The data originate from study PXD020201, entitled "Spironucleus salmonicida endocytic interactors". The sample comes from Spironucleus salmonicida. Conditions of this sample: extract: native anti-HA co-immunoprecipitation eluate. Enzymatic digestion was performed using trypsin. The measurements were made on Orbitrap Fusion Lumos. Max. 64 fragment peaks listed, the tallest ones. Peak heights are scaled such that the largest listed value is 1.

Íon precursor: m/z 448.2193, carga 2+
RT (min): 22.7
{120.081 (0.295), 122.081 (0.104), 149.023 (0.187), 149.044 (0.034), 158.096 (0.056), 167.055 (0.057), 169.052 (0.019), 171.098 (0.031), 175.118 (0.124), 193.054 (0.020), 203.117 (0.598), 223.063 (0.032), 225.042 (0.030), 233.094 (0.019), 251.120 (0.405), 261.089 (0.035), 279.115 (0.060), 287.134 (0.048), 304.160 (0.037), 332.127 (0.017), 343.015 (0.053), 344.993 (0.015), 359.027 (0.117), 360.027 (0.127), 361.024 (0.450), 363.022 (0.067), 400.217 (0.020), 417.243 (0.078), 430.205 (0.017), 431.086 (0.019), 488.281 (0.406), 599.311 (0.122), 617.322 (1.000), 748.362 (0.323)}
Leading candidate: FMEALER (confident, 99%)
Molecular formula: C39H62N10O12S | Backbone bonds with an ion: 6 of 6 | Protein: Intraflagellar transport protein 122 (SS50377_16101, V6LHS2) | Species: Spironucleus salmonicida | Observed mass: 894.424 Da
Assignments:
| m/z | ion |
|---|---|
| 120.081 | immonium F |
| 175.118 | y1 |
| 233.094 | internal ME-CO |
| 251.120 | a2 |
| 261.089 | internal ME |
| 279.115 | b2 |
| 287.134 | y2-NH3 |
| 304.160 | y2 |
| 332.127 | internal MEA |
| 400.217 | y3-NH3 |
| 417.243 | y3 |
| 488.281 | y4 |
| 599.311 | y5-H2O |
| 617.322 | y5 |
| 748.362 | y6 |